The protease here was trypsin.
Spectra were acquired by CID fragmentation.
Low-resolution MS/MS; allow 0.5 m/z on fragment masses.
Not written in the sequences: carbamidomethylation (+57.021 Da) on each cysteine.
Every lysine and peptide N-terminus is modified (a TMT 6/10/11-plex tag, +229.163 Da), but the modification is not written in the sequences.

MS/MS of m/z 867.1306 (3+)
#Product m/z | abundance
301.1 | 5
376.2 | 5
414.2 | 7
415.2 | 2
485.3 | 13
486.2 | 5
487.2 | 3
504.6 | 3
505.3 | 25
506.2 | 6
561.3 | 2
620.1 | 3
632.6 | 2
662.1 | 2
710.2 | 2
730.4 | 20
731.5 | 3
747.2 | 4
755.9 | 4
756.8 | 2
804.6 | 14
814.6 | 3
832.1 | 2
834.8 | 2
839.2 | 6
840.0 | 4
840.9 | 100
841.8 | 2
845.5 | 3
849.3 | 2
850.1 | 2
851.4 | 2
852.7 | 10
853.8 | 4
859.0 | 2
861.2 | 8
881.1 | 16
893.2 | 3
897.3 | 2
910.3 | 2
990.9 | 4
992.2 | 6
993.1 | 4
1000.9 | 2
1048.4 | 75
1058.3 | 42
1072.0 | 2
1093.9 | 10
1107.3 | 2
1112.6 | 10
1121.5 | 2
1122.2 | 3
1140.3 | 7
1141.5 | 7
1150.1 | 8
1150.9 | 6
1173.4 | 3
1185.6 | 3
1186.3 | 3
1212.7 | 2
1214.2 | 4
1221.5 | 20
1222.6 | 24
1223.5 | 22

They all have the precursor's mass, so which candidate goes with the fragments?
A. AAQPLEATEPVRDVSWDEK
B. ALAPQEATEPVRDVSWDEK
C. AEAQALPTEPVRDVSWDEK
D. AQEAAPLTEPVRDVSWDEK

B (ALAPQEATEPVRDVSWDEK).

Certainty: near certain, 99%
Explained peaks:
301.1: b1+
376.2: y1+
414.2: b2+
415.2: b2+ 13C
485.3: b3+
486.2: b3+ 13C
505.3: y2+
506.2: y2+ 13C
730.4: y10++
804.6: b13++
861.2: precursor-H2O+++
881.1: y13++
897.3: b15++
910.3: b7+
1048.4: b17++
1058.3: y16++
1093.9: y17++
1112.6: b18++
1150.1: y18++